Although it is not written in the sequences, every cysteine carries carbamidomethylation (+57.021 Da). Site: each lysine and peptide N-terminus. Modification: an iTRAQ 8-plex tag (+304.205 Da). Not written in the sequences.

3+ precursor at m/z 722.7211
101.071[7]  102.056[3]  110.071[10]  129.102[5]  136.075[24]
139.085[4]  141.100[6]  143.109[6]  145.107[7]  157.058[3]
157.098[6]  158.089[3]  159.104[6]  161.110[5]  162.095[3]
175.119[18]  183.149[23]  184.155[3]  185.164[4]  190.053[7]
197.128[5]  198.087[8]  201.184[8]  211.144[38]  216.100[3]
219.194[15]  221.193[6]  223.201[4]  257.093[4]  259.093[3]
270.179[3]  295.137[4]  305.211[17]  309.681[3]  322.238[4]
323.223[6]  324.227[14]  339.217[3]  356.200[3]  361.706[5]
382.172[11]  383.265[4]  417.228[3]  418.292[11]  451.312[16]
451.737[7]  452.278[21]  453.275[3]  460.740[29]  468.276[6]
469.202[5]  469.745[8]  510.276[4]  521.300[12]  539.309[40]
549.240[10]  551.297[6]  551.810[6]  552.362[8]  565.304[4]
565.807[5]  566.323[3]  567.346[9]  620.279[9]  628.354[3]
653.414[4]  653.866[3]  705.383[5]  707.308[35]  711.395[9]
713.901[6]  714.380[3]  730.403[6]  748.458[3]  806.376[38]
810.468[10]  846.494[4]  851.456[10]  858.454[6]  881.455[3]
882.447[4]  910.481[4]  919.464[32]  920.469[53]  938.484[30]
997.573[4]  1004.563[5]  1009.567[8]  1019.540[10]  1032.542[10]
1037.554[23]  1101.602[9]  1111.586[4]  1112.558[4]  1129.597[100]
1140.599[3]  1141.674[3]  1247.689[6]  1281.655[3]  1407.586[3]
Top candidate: FSPSQSVPLIVSAGW(+15.99)DR - favoured
Fragment ions: 101.071 is imm(Q), 175.119 is y1, 183.149 is internal-PL-CO, 197.128 is internal-VP, 211.144 is internal-PL, 305.211 is whole tag, 324.227 is internal-PLI, 452.278 is b1, 521.300 is b2-H2O, 539.309 is b2, 549.240 is y4, 565.304 is y10++, 565.807 is y10++ isotope, 620.279 is y5, 705.383 is b4-H2O, 707.308 is y6, 806.376 is y7, 851.456 is b5, 919.464 is y8, 920.469 is b6-H2O, 938.484 is b6, 1019.540 is b7-H2O, 1032.542 is y9, 1037.554 is b7, 1111.586 is y10-H2O, 1112.558 is y10-NH3, 1129.597 is y10, 1247.689 is b9

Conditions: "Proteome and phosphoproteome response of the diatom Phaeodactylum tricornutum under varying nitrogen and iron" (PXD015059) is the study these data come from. Sampled organism(s): Phaeodactylum tricornutum. Trypsin digestion, iTRAQ 8-plex labelling, fractionation, IMAC phosphopeptide enrichment for phospho runs, LC-MS/MS on LTQ Orbitrap Velos or Velos Pro. Experimental condition: material: cells. Protein digestion was performed with trypsin. MS/MS acquired on LTQ Orbitrap Velos.